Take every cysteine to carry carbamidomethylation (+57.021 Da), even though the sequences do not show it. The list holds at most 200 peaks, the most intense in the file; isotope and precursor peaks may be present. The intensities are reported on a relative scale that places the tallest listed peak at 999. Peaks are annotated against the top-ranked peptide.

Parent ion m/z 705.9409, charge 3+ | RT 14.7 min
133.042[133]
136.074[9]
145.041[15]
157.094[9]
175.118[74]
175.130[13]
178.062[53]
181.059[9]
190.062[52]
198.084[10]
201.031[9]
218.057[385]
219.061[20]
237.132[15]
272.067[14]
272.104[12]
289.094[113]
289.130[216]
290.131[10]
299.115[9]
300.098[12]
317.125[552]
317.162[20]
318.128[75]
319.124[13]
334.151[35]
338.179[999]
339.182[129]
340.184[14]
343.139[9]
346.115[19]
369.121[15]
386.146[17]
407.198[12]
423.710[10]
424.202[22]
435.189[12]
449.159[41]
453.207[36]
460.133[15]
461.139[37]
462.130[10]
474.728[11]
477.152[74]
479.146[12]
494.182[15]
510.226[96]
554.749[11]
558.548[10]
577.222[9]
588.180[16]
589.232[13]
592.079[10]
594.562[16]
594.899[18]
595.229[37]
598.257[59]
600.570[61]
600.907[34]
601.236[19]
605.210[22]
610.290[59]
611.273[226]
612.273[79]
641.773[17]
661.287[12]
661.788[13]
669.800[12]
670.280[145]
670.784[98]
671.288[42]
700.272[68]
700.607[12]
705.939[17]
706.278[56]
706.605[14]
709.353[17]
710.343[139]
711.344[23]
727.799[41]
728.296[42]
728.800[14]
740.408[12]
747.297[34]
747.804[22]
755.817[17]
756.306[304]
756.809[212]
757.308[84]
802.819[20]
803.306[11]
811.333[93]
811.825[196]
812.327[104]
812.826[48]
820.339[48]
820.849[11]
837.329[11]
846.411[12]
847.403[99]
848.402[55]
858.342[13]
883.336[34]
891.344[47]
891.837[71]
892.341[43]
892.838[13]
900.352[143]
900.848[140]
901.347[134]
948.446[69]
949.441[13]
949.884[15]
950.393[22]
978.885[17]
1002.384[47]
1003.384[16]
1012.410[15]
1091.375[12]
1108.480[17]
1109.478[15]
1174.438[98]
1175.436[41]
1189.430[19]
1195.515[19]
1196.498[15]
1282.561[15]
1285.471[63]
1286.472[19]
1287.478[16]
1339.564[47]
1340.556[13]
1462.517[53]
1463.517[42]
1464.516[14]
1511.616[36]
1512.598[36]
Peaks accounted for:
mz,ion
175.118,y1
338.179,y2
453.207,y3
510.226,y4
611.273,y5
710.343,y6
847.403,y7
424.202,y7^2+
948.446,y8
474.728,y8^2+
1108.480,y9
554.749,y9^2+
1195.515,y10
598.257,y10^2+
641.773,y11^2+
1339.564,y12
670.280,y12^2+
727.799,y13^2+
1511.616,y14
756.306,y14^2+
820.339,y15^2+
900.352,y16^2+
600.570,y16^3+
949.884,y17^2+
218.057,b2
317.125,b3
477.152,b4
605.210,b5
661.287,y12-18^2+
747.297,y14-18^2+
811.333,y15-18^2+
811.825,y15-17^2+
891.344,y16-18^2+
891.837,y16-17^2+
299.115,b3-18
588.180,b5-17
133.042,a1
190.062,a2
289.130,a3
449.159,a4
577.222,a5
700.272,precursor-17^3+
705.939,precursor^3+
157.094,internal GV
237.132,internal HV
289.094,internal CQ
346.115,internal CQG
461.139,internal CQGD
136.074,imm Y
219.061,b2 13C
290.131,a3 13C
318.128,b3 13C
339.182,y2 13C
340.184,y2 13C2
600.907,y16^3+ 13C
612.273,y5 13C
661.788,y12-18^2+ 13C
670.784,y12^2+ 13C
671.288,y12^2+ 13C2
700.607,precursor-17^3+ 13C
711.344,y6 13C
728.296,y13^2+ 13C
728.800,y13^2+ 13C2
747.804,y14-18^2+ 13C
756.809,y14^2+ 13C
757.308,y14^2+ 13C2
812.327,y15-17^2+ 13C
812.826,y15-17^2+ 13C2
848.402,y7 13C
892.341,y16-17^2+ 13C
892.838,y16-17^2+ 13C2
900.848,y16^2+ 13C
901.347,y16^2+ 13C2
949.441,y8 13C
950.393,y17^2+ 13C
1109.478,y9 13C
1340.556,y12 13C
Leading candidate: CGVCQGDGSSCTHVTGN(+0.98)YR
Chance of being right: 0.99
Modified residues: deamidation on N17
Bond coverage: 17 of 18
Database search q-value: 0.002
Protein: ADAMTS-like protein 2 (Adamtsl2, Q7TSK7)
Position in protein: 203-221

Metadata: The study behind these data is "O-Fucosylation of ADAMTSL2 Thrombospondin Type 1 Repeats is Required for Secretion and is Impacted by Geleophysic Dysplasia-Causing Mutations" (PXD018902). This one is from Mus musculus. Sample conditions: strain: HEK293T (expression host); material: purified recombinant ADAMTSL2-Myc-6xHis protein. The peptides result from digestion with trypsin. Fragmentation by HCD; spectra measured on Q Exactive.